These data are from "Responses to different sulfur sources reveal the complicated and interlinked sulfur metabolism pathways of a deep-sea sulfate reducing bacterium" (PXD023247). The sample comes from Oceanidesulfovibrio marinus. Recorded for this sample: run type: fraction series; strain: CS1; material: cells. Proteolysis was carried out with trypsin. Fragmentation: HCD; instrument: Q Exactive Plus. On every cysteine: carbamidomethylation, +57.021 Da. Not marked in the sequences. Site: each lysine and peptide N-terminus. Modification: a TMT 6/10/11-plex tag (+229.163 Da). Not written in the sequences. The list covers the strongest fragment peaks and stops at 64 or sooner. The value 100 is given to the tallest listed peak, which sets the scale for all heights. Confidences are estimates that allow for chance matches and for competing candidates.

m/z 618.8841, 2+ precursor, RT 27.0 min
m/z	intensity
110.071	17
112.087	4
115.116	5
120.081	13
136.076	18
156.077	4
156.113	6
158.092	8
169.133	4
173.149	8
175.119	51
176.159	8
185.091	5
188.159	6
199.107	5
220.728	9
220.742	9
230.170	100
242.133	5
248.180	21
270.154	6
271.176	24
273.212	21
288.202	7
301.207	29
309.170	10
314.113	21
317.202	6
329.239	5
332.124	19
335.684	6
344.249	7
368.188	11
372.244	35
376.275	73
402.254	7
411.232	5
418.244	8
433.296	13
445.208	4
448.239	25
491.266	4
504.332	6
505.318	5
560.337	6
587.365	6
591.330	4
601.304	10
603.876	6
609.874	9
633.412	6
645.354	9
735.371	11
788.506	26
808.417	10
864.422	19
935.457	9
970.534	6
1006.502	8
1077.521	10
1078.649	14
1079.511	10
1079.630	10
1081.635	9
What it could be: {"SSSLSLGK": "75%", "none of these": "25%"}
Annotated peaks:
m/z 376.275: y1
m/z 433.296: y2
m/z 633.412: y4
m/z 317.202: b1
m/z 491.266: b3
m/z 609.874: precursor-H2O(2+)
m/z 230.170: cleaved tag